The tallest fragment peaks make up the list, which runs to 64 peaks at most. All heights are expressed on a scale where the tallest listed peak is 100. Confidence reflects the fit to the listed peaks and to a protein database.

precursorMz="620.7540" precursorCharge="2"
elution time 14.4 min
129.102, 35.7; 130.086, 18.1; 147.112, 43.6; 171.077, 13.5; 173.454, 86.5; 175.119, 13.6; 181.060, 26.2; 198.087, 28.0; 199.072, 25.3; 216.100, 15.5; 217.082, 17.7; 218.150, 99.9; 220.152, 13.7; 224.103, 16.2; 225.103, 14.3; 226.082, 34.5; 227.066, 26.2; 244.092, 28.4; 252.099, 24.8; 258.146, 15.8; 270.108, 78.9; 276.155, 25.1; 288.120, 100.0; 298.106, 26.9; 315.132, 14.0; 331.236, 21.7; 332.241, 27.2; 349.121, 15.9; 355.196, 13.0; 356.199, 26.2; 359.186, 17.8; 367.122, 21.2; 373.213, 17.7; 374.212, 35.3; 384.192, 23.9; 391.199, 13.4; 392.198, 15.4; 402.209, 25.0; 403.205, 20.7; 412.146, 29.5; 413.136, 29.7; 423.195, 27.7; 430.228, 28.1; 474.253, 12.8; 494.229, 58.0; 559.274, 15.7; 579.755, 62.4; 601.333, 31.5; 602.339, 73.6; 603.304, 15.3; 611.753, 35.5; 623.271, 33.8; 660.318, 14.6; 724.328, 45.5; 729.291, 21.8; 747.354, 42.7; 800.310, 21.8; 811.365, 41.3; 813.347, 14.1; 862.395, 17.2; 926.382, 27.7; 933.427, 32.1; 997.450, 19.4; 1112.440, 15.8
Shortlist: {"QDADSTEAM[Oxidation]EK": "99%"}
Mods: oxidation on M9 | Precursor error: +0.8 ppm | Cleavages seen: 10 of 10 | Source protein: ABC transporter, solute-binding protein (potD, D5RAM6) | Location: 181-191 | Residues whose order the peaks leave open: none
Peak assignments: y1-18 129.102; y1-17 130.086; y1 147.112; a2 216.100; b2-18 226.082; b2-17 227.066; b2 244.092; y2-18 258.146; y2 276.155; b3-17 298.106; b3 315.132; b4-18 412.146; b4-17 413.136; y3 423.195; y4-64 430.228; y4 494.229; y5-64 559.274; precursor-18^2+ 611.753; y5 623.271; y6-64 660.318; y6 724.328; y7-64 747.354; b8-18 800.310; y7 811.365; y8 926.382; y10 1112.440

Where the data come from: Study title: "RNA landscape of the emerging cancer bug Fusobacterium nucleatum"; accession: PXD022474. Species: Fusobacterium nucleatum subsp. nucleatum ATCC 23726. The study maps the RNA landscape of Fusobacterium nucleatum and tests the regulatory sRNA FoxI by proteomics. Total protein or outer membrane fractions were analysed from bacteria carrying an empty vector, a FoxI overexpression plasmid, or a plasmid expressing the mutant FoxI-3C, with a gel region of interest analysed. Conditions of this sample: strain: ATCC 23726. Proteins were subjected to digestion with trypsin. Mass spectrometer: Orbitrap Fusion. Fragmentation method: HCD.